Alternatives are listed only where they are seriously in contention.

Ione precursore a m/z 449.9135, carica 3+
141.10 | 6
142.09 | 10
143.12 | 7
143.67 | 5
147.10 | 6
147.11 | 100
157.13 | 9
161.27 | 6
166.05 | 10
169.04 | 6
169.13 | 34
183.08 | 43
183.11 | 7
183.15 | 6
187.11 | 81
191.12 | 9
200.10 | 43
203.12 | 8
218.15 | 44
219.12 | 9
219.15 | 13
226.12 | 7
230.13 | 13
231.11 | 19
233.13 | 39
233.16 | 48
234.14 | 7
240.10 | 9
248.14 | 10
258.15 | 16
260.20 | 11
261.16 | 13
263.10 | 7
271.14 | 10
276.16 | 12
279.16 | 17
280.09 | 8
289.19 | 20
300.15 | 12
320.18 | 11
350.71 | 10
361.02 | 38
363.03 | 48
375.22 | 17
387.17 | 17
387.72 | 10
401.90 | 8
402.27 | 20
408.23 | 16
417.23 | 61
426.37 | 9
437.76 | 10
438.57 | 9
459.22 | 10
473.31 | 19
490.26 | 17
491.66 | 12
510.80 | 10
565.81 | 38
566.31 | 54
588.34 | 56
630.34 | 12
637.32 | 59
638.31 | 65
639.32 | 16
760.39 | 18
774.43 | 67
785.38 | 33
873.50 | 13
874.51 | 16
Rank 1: AQQFVK[Carboxymethyl]DALAAK, likely
Measured neutral mass: 1346.719 Da
Marked peaks:
147.11 → y1
218.15 → y2
289.19 → y3
402.27 → y4
473.31 → y5
588.34 → y6
774.43 → y7
387.72 → y7^2
873.50 → y8
510.80 → y9^2
200.10 → b2
760.39 → b6
565.81 → y10-18^2
566.31 → y10-17^2
630.34 → y11-17^2
183.08 → b2-17
300.15 → int(DAL)

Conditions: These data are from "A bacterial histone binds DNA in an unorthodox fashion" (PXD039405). enzyme=trypsin. Fragmentation | HCD.